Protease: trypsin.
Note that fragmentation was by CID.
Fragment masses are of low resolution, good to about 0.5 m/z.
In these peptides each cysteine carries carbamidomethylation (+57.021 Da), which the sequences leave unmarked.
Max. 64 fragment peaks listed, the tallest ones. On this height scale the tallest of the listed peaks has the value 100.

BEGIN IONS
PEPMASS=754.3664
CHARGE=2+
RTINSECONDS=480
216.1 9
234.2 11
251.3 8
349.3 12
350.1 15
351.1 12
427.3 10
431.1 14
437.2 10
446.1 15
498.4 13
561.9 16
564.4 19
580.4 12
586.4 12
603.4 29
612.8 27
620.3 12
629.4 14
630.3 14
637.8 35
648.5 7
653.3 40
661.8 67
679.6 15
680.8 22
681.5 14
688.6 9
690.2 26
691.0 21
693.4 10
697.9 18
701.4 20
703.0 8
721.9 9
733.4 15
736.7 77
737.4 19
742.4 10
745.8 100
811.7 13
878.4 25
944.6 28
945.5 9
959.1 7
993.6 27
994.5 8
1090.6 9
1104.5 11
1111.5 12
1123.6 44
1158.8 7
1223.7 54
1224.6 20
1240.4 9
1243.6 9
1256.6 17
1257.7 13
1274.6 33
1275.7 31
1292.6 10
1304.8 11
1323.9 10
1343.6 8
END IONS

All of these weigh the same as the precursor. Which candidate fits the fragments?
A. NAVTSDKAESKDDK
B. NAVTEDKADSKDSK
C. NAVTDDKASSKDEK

B

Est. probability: 99%
Peak labels: y2 (234.2), y3 (349.3), y5 (564.4), y6 (679.6), y8 (878.4), y9 (993.6), y10++ (561.9), y11 (1223.7), y12++ (661.8), b6 (630.3), b9 (944.6), b12 (1274.6), b12++ (637.8), y7-NH3 (733.4), b5-NH3 (498.4), b12-H2O (1256.6), precursor-H2O++ (745.8), b9 iso1 (945.5), y9 iso1 (994.5), y11 iso1 (1224.6), b12 iso1 (1275.7)